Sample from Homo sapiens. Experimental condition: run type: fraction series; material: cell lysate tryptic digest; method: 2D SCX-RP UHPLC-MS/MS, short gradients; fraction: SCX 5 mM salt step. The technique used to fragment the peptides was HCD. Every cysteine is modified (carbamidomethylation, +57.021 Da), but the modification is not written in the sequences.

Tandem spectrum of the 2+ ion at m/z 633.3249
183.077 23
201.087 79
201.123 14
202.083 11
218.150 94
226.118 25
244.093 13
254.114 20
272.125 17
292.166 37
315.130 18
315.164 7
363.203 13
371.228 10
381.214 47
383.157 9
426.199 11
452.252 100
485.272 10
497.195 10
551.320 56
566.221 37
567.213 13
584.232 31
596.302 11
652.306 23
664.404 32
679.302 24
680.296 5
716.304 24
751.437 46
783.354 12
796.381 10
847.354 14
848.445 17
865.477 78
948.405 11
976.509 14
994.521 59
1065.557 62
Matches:
1) EAAENSLVAYKA | 0.99
Modifications: none
Error: +4.2 ppm
From protein: 14-3-3 protein epsilon (YWHAE, P62258)
Location: 143-154
Residues the ladder does not order: E1-A2, K11-A12
Matched peaks: 452.252 is y4 | 218.150 is y2 | 201.087 is b2 | 865.477 is y8 | 1065.557 is y10 | 994.521 is y9 | 551.320 is y5 | 381.214 is y3 | 751.437 is y7 | 292.166 is int YK | 664.404 is y6 | 584.232 is b6-H2O | 183.077 is b2-H2O | 254.114 is b3-H2O | 315.130 is int AEN | 272.125 is b3 | 848.445 is y8-NH3 | 976.509 is y9-H2O | 201.123 is y2-NH3 | 363.203 is y3-H2O | 244.093 is int EN | 202.083 is int NS | 796.381 is b8-H2O | 497.195 is b5-H2O | 371.228 is int SLVA | 383.157 is b4-H2O